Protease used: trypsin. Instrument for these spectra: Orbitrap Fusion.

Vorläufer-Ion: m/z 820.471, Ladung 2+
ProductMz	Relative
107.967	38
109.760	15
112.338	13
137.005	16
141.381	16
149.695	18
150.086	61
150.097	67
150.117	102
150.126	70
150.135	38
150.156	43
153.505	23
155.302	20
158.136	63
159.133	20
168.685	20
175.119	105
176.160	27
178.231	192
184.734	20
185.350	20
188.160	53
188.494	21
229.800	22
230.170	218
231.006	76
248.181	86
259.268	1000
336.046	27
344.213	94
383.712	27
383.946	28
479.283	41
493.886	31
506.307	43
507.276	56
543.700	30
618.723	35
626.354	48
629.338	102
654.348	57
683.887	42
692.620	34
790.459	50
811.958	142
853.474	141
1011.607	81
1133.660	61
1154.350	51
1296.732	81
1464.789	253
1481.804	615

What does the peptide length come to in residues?
It contains 10 residues.

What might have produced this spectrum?
(tmt)-NYFK(tmt)PSGNVR
Confidence in the match: very strong

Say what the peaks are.
y_1: 175.119
intact tag: 230.170
b_1: 344.213
a_2: 479.283
b_2: 507.276
a_3: 626.354
y_6: 629.338
b_3: 654.348
b_8^2+: 683.887
precursor-NH3^2+: 811.958
b_4: 1011.607
y_8: 1133.660
y_9: 1296.732

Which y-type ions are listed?
y1, y6, y8 and y9.